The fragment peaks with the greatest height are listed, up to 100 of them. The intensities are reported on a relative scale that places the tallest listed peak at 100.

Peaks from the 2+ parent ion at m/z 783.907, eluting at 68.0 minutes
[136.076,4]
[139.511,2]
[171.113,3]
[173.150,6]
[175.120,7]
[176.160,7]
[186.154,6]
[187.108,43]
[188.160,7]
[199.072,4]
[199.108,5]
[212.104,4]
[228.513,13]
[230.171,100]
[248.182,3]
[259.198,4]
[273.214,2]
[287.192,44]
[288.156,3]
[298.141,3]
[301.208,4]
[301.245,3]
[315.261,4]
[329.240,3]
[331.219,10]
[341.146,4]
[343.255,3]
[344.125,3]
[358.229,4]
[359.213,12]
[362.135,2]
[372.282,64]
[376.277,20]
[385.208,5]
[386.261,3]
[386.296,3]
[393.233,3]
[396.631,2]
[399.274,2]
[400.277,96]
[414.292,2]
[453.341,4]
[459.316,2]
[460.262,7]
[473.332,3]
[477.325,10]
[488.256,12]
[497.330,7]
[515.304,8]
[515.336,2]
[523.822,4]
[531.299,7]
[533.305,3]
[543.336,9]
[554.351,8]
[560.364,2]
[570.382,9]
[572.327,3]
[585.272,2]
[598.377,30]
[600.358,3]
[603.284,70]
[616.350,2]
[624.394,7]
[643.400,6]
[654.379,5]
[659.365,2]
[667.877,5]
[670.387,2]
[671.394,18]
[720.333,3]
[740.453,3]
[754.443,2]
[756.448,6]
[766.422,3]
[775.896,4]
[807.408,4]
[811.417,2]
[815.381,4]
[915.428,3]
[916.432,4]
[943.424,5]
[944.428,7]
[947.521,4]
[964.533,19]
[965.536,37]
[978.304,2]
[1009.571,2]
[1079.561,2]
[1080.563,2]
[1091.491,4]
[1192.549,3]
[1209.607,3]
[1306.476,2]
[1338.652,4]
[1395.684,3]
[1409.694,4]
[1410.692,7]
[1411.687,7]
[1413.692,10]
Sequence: [TMT6plex]-EEDPNEFTK[TMT6plex] [98%]
PTMs: a TMT 6/10/11-plex tag on the N-terminus and a TMT 6/10/11-plex tag on K9; Elemental formula: C63[13C]8H109N13[15N]2O24; Backbone bonds with an ion: 6 of 8; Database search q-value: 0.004; Source protein: Replication factor A protein 1 (RFA1, P22336); Residues: 557-565; Precursor neutral mass: 1565.799 Da; Order not shown by the fragments: P4-E6
Labelled peaks:
  230.171 tag ion
  331.219 a1
  359.213 b1
  376.277 y1
  459.316 y2-H2O
  460.262 a2
  477.325 y2
  488.256 b2
  585.272 b3-H2O
  603.284 b3
  624.394 y3
  915.428 a6
  916.432 a6 M+1
  943.424 b6
  964.533 y6
  1079.561 y7
  1080.563 y7 M+1

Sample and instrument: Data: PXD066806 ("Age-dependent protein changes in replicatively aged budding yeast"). The biological source of the sample is Saccharomyces cerevisiae. Experimental condition: strain: BY4743 (diploid); material: isolated nuclei. Protease used: trypsin. MS used: Q Exactive.